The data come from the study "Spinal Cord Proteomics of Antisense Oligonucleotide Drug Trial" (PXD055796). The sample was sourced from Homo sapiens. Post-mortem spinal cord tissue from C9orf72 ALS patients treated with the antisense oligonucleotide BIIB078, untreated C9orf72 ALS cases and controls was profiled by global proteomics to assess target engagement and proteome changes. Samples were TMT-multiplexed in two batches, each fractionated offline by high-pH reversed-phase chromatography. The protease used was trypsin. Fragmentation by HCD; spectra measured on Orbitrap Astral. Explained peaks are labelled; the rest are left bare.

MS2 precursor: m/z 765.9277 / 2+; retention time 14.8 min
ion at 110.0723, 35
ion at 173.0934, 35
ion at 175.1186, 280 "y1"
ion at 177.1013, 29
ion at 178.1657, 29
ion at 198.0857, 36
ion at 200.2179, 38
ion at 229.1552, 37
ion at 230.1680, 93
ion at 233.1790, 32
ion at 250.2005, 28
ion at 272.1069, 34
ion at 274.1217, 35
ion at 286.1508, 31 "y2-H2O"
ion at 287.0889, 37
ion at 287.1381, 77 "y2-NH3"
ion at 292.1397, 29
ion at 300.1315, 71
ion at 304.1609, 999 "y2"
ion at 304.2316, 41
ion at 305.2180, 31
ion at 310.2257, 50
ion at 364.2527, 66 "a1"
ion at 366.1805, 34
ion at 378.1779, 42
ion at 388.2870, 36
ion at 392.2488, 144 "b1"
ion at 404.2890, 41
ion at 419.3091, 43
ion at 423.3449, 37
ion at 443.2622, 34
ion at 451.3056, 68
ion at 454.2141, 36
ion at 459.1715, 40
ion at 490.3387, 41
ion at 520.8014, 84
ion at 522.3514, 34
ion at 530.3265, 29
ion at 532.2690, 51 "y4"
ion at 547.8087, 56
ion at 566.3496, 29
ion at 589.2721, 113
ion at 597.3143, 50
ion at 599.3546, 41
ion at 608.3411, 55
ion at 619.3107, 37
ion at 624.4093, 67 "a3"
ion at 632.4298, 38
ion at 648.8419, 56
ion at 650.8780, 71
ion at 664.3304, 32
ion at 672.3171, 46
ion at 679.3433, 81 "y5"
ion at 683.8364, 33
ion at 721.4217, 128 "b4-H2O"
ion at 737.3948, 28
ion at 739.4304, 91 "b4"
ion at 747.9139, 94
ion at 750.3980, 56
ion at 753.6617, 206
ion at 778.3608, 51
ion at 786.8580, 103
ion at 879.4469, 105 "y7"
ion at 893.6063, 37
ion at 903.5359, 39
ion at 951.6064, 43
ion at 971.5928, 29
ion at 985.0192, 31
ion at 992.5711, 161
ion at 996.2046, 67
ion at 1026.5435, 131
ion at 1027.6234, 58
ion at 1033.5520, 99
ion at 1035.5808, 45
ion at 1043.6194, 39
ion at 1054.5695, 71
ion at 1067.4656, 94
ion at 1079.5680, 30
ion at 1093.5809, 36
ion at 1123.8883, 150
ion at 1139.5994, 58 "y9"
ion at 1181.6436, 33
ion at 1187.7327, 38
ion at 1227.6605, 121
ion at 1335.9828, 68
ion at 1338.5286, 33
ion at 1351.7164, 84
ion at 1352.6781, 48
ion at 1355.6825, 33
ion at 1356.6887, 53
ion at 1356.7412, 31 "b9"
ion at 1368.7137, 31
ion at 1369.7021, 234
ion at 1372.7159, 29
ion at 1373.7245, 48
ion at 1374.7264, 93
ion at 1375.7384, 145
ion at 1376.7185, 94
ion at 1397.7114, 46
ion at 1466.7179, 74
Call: (tmtpro)-SFLSLFLDER
Conf.: 99%
Mods: a TMTpro tag on the N-terminus
Monoisotopic mass: 1529.8414 Da
Mass error: -0.4 ppm
Matched intensity: 31%
Bond coverage: 7 of 9
Protein: Dolichol kinase (DOLK, Q9UPQ8)
Position in protein: 390-399
Protein's organism: Homo sapiens
Measured neutral mass: 1529.841 Da